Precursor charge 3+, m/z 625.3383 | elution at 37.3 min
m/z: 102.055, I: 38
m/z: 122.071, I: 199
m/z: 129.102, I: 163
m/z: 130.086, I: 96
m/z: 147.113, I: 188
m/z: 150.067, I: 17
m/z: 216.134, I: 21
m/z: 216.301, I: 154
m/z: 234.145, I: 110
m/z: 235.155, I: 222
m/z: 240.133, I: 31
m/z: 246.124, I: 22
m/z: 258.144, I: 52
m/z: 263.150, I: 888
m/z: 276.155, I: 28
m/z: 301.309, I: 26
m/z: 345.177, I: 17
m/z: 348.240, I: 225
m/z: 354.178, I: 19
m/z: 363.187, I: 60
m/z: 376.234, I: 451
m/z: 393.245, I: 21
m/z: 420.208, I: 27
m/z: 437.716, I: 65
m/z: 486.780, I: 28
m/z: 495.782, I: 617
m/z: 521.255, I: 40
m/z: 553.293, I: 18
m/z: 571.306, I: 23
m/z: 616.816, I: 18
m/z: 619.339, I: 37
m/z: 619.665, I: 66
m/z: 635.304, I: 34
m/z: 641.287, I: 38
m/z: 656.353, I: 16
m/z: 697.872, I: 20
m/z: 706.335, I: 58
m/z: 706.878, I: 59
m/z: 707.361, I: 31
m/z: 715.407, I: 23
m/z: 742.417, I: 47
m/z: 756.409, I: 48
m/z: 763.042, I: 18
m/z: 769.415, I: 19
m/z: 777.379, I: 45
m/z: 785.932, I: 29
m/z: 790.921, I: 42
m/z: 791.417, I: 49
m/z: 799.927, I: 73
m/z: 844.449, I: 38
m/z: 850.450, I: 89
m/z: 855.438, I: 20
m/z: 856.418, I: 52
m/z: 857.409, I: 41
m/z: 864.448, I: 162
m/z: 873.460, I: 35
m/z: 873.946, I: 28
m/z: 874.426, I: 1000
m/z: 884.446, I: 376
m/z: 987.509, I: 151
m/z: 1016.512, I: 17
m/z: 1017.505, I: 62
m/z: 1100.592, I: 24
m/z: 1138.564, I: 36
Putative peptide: LQRELEDTRVATVSEK - 99%
Modifications: none
Share of listed intensity explained: 34%
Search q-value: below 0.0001
Protein match: CAP-GLY domain containing linker protein 1 (Clip1, F8WIA1)
Position in protein: 493-508
Neutral mass: 1872.993 Da
Order taken from the database: L1-E6, T8-R9, V10-A11
Fragment annotation: 102.055 [E immonium] | 129.102 [y1-H2O] | 130.086 [y1-NH3] | 147.113 [y1] | 258.144 [y2-H2O] | 276.155 [y2] | 345.177 [y3-H2O] | 363.187 [y3] | 486.780 [y9-H2O 2+] | 495.782 [y9 2+] | 553.293 [y10 2+] | 571.306 [b9 2+] | 619.339 [precursor-H2O 3+] | 619.665 [precursor-NH3 3+] | 656.353 [b11 2+] | 697.872 [b12-H2O 2+] | 706.878 [b12 2+] | 756.409 [b13 2+] | 769.415 [b6] | 790.921 [b14-H2O 2+] | 791.417 [b14-NH3 2+] | 799.927 [b14 2+] | 855.438 [b15-H2O 2+] | 864.448 [b15 2+] | 884.446 [b7]

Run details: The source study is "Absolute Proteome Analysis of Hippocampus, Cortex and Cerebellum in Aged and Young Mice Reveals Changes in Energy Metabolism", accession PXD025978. The sample was sourced from Mus musculus. Conditions of this sample: strain: C57BL/10J; extract: SDS lysate, MED FASP LysC and trypsin digest. Digestion protease: trypsin. Instrument: Q Exactive HF (fragmentation by HCD).